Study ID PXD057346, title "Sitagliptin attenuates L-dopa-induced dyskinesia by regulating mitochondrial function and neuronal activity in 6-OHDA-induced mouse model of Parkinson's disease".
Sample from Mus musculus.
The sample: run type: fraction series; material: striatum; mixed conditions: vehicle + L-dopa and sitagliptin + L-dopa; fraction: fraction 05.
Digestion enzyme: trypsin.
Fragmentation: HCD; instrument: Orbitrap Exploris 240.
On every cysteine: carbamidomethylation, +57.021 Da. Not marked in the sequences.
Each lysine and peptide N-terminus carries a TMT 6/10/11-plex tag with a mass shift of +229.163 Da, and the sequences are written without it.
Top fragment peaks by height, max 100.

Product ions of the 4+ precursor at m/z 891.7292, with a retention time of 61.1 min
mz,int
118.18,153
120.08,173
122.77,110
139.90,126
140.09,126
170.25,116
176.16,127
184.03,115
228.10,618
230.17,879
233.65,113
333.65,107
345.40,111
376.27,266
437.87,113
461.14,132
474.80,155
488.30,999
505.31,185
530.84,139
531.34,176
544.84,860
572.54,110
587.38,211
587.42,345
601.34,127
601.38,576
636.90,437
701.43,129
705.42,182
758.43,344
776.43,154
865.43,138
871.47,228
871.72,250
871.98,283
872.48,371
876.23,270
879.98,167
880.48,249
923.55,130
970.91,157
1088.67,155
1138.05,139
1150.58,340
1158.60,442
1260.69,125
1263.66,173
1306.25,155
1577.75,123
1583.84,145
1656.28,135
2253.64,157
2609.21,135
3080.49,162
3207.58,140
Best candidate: KPYQLIAQDNEPEKPVADSETKM(+15.99) - 0.90
Modified residues: oxidation on M23 | Molecular formula: C146[13C]16H263N33[15N]4O49S | Calculated mass: 3562.9364 Da | Precursor mass error: -13.7 ppm | Explained intensity: 49% | Bond coverage: 7 of 22 | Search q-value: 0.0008 | From protein: Excitatory amino acid transporter 1 (Slc1a3, P56564) | Position in protein: 521-543 | Protein's organism: Mus musculus | Residues whose order the peaks leave open: P2-Q4, Q8-D9, N10-E11, P12-M23
Ion assignments: b1 +K 587.42; b4++ +PYQ 488.30; b5 +L 1088.67; b5++ 544.84; b6++ +I 601.38; b7++ +A 636.90; b9++ +QD 758.43; b11++ +NE 879.98; y9-CH4SO 1158.60; y16-NH3++ 1138.05; b11-NH3++ 871.47; intact tag 230.17; b11-NH3++ iso1 871.98; b11-NH3++ iso2 872.48; b11++ iso1 880.48